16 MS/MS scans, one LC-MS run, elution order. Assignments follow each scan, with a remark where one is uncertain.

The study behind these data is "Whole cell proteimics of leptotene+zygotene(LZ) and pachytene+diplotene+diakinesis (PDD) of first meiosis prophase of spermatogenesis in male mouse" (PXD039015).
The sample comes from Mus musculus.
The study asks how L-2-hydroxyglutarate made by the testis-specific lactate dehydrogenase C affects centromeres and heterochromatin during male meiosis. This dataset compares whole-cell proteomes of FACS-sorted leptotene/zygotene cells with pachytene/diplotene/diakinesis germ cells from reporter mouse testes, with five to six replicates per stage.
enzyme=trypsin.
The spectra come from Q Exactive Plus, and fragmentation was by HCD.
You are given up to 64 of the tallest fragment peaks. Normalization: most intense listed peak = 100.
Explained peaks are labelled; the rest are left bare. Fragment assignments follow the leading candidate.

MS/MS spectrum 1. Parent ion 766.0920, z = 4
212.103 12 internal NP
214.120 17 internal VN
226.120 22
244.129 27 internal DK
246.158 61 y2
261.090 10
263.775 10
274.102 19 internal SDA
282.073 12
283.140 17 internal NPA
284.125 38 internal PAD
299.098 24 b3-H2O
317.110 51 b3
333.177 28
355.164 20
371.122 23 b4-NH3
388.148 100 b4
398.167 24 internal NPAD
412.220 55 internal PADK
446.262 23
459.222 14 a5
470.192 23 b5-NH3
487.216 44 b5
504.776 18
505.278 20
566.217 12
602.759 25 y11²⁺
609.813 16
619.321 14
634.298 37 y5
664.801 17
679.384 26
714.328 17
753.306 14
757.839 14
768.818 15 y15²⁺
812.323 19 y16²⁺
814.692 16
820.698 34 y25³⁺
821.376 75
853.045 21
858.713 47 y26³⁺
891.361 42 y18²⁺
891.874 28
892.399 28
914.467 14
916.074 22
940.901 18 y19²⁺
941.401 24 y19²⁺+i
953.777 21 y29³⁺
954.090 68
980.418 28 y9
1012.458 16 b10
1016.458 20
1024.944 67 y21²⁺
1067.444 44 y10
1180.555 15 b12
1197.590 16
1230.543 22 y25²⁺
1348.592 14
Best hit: NSDAVNPADKPAVGTSGMGSHSSGSDMQEAR selected as M+1 (98%)
Theoretical neutral mass: 3059.3309 Da
Bonds covered: 15 of 30
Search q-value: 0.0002

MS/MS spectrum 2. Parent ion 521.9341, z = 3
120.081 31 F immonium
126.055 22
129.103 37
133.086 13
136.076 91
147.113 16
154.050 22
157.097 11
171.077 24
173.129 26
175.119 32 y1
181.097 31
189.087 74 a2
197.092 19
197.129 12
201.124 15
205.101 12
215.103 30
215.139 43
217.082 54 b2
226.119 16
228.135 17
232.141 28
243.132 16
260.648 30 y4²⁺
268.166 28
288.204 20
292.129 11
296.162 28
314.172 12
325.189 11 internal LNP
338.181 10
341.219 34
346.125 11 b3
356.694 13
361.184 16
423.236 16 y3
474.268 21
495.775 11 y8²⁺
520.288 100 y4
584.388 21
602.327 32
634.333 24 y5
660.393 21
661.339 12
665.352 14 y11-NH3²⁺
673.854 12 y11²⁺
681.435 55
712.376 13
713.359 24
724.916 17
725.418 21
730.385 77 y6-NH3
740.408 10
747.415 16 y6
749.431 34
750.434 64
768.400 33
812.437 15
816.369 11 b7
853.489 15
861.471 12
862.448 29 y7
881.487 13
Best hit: SEELNKDLNPFTR selected as M+1 (99%)
Theoretical neutral mass: 1561.7736 Da
Bonds covered: 9 of 12
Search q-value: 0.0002

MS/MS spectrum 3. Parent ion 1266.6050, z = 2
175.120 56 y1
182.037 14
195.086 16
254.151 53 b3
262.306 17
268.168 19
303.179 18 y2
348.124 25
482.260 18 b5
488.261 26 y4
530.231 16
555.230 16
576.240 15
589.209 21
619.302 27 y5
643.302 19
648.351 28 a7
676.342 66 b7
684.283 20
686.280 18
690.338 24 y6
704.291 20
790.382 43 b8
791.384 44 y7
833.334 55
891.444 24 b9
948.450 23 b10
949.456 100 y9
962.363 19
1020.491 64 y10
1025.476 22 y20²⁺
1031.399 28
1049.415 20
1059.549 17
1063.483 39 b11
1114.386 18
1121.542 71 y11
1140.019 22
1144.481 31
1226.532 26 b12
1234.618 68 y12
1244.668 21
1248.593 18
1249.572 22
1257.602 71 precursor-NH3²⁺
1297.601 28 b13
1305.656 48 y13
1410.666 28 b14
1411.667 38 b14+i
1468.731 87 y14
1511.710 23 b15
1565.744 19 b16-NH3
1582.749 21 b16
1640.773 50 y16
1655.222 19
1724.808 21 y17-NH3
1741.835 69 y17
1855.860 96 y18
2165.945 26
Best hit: GPVLDGHNTGDYALTAGTTAMNAQR selected as M+1 (99%)
Theoretical neutral mass: 2530.1870 Da
Bonds covered: 18 of 24
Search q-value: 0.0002

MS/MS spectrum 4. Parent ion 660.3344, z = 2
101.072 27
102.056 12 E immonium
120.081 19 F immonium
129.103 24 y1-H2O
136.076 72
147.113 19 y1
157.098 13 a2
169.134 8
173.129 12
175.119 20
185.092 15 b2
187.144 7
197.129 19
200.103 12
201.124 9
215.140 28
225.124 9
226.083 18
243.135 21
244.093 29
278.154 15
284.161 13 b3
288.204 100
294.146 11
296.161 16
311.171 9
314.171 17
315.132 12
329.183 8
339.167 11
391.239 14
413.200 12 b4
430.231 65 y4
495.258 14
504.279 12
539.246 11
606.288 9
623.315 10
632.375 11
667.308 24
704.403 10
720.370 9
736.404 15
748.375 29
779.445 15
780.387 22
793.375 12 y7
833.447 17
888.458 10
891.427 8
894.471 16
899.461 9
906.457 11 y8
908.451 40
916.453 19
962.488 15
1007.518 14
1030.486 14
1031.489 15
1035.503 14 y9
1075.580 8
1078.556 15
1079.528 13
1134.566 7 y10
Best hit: SPVELFTDPGEK selected as M+1 (99%)
Theoretical neutral mass: 1317.6452 Da
Bonds covered: 6 of 11
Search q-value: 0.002

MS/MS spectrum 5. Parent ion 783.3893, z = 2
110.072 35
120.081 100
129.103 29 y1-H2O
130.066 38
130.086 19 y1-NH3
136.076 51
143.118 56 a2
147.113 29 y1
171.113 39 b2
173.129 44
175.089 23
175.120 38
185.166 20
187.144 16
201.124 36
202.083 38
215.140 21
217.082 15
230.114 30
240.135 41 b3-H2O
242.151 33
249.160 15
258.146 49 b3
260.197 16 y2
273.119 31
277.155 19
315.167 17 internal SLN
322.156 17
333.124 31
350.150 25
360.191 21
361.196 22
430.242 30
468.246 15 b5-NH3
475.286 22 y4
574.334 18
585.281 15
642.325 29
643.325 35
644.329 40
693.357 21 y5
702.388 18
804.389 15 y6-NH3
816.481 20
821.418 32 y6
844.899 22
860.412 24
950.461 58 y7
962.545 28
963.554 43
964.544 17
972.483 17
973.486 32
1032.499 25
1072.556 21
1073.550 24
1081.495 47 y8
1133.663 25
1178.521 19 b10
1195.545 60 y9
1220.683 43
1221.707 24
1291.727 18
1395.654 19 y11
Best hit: GISLNMEQW[Dioxidation]SQLK (90%)
Theoretical neutral mass: 1564.7555 Da
Error: +5.4 ppm
Bonds covered: 11 of 12
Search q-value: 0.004

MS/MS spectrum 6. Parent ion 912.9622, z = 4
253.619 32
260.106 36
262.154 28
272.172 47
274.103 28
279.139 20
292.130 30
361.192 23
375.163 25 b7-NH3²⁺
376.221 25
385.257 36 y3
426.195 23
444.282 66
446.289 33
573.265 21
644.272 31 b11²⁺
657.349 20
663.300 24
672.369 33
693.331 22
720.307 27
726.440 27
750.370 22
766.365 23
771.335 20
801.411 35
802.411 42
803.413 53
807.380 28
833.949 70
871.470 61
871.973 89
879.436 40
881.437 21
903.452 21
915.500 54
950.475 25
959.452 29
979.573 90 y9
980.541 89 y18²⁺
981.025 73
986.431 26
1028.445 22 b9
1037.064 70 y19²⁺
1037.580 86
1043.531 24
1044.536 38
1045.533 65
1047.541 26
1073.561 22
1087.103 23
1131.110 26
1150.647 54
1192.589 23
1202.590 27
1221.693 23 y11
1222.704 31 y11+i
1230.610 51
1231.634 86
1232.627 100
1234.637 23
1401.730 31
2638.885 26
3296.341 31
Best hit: QNHVTADDFMQTSVIGSNGYFLNKPALQGQPLR selected as M+2 (55%)

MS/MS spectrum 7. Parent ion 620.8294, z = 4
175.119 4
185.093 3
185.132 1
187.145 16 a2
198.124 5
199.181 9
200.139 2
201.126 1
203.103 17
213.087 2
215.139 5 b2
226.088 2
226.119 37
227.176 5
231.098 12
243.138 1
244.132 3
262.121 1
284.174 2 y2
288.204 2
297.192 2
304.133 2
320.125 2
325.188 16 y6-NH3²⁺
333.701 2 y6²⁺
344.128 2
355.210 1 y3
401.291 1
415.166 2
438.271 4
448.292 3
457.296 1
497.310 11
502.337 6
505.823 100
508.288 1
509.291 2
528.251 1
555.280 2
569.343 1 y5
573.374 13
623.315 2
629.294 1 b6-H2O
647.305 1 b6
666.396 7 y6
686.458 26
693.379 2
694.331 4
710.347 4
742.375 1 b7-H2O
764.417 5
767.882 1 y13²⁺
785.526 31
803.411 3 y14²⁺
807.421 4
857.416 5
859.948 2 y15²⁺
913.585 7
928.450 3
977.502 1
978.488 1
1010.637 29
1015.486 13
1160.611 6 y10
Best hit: TLETMALLAMDKPAYYPTIAHK selected as M+2 (90%)
Theoretical neutral mass: 2477.2698 Da
Bonds covered: 10 of 21
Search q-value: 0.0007

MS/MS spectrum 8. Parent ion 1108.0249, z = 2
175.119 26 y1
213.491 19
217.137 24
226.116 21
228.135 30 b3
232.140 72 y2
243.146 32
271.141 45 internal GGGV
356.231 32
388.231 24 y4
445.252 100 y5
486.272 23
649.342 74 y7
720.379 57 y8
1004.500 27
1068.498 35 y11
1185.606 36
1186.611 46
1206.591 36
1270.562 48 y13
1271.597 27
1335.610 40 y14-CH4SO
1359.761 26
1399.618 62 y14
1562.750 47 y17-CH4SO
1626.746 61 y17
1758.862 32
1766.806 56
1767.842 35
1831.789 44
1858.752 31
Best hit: IGGGVGFGGLEAMNSM[Oxidation]AGFGGVGR selected as M+1 (85%); else IGGGVGFGGLEAM[Oxidation]NSMAGFGGVGR selected as M+1 (5%)
Theoretical neutral mass: 2213.0358 Da
Bonds covered: 11 of 23
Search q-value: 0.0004

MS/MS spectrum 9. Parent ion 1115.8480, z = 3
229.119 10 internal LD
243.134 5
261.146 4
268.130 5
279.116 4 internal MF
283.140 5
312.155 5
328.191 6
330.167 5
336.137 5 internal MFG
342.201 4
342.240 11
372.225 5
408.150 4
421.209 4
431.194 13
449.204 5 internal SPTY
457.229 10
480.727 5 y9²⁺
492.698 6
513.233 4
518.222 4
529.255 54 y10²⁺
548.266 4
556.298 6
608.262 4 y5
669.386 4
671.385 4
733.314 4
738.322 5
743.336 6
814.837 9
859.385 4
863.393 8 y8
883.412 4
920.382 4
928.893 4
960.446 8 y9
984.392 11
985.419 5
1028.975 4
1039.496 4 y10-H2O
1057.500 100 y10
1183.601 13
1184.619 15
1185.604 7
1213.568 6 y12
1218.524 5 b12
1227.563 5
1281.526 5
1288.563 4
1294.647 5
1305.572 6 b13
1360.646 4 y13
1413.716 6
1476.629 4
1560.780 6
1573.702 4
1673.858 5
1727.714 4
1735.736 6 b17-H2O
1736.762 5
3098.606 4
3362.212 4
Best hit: VSGPDSSLDSSWSPTYSVMFGVPPGPTNEMSK selected as M+2 (90%)
Theoretical neutral mass: 3342.5061 Da
Bonds covered: 8 of 31
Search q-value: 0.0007

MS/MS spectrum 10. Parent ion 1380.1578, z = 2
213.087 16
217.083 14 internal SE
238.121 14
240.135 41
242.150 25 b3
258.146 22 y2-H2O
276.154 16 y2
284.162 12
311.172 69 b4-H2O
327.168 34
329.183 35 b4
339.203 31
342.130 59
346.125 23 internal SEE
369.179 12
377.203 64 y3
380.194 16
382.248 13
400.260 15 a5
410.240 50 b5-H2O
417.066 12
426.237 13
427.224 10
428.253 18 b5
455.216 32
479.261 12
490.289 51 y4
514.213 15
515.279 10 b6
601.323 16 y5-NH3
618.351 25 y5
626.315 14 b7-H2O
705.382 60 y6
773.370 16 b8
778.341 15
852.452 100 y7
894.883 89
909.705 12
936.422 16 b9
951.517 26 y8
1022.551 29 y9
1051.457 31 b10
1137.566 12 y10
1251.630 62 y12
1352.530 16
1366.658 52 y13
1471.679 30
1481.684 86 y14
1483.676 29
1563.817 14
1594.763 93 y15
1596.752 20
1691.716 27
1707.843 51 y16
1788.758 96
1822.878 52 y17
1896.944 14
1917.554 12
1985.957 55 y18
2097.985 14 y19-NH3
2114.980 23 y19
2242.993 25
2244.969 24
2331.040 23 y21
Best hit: AVASVSEEYDLLDDGGDAVFSQLTEK selected as M+1 (99%)
Theoretical neutral mass: 2757.2869 Da
Bonds covered: 21 of 25
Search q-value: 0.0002

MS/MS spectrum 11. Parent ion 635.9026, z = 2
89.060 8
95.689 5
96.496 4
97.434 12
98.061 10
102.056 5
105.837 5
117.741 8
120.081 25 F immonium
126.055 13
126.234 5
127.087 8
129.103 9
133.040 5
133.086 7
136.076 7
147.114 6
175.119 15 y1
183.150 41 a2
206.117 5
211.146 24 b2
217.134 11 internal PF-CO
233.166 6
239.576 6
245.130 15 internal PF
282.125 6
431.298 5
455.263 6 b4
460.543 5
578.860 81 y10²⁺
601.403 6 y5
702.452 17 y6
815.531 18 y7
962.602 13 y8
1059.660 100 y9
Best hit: LPPFLTISLLR selected as M+1 (99%)
Theoretical neutral mass: 1268.7856 Da
Bonds covered: 7 of 10
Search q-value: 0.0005

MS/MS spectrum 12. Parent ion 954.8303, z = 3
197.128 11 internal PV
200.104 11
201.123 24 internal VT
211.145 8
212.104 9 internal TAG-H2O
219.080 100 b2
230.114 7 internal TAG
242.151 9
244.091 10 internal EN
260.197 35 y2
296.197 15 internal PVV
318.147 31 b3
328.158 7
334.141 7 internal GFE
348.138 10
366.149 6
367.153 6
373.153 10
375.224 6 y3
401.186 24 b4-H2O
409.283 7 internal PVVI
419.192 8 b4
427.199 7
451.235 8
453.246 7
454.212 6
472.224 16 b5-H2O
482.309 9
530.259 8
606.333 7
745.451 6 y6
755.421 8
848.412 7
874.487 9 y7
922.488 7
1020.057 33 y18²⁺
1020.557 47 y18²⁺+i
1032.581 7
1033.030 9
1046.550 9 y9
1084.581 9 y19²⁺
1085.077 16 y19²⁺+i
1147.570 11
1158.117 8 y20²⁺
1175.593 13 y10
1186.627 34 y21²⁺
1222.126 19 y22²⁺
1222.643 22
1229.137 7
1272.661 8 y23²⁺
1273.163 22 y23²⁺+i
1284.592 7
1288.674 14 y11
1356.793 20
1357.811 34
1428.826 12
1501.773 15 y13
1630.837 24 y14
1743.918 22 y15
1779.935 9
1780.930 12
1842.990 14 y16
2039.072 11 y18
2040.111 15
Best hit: SMVTAGFEPVVIENVLEGDELRTDLK selected as M+1 (99%)
Theoretical neutral mass: 2860.4528 Da
Bonds covered: 18 of 25
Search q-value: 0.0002

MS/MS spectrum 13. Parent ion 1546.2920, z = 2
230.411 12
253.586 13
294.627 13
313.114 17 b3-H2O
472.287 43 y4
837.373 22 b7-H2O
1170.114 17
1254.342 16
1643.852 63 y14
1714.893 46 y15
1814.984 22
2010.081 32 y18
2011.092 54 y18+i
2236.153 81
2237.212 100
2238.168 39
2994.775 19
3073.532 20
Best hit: NDTFYLTPEPVVAPNSPIWYSVQPISR selected as M+1 (60%)

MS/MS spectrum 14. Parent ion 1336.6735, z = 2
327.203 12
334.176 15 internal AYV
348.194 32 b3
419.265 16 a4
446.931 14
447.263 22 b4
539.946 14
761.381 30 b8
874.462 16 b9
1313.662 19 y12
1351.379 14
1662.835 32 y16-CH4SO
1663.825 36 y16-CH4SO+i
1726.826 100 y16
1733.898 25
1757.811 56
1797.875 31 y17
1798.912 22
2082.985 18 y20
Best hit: LAYVAAGDLAPMNAFFGGLAAQEVM[Oxidation]K selected as M+1 (85%)
Theoretical neutral mass: 2670.3186 Da
Bonds covered: 7 of 25
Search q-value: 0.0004

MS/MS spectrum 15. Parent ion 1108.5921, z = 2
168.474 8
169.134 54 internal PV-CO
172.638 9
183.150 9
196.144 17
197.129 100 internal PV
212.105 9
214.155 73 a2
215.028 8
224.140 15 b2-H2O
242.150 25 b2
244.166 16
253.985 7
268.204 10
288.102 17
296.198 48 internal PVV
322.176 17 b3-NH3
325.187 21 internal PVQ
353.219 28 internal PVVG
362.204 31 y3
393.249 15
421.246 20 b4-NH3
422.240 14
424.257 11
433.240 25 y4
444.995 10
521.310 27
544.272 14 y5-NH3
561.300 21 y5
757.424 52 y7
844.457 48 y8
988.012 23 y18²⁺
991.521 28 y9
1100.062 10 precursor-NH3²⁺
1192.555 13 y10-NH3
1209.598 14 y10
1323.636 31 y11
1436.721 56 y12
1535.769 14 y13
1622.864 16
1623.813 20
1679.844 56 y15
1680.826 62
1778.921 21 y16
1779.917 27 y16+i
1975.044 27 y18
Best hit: QIPVVGSVLNW[Dioxidation]FSPVQASQK (90%)
Theoretical neutral mass: 2215.1637 Da
Error: +2.7 ppm
Bonds covered: 13 of 19
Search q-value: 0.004

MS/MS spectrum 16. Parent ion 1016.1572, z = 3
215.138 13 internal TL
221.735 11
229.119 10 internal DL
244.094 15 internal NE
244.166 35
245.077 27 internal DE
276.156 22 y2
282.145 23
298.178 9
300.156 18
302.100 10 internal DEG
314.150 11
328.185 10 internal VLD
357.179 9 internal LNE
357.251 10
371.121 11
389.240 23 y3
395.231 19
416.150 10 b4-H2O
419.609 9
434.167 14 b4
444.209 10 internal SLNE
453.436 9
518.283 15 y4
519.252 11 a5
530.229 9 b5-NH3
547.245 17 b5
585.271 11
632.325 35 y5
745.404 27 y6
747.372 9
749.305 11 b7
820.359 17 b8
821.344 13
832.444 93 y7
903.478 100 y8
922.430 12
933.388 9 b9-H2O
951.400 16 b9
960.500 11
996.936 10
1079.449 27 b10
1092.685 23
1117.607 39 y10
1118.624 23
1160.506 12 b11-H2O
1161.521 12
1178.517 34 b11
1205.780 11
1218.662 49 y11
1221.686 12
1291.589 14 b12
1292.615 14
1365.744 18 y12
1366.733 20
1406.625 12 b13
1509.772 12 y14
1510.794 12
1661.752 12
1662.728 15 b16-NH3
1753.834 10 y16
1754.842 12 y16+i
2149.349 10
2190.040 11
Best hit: FGNDLSDAMQVLDEGSFTTLASLNELEK selected as M+2 (99%)
Theoretical neutral mass: 3043.4332 Da
Bonds covered: 20 of 27
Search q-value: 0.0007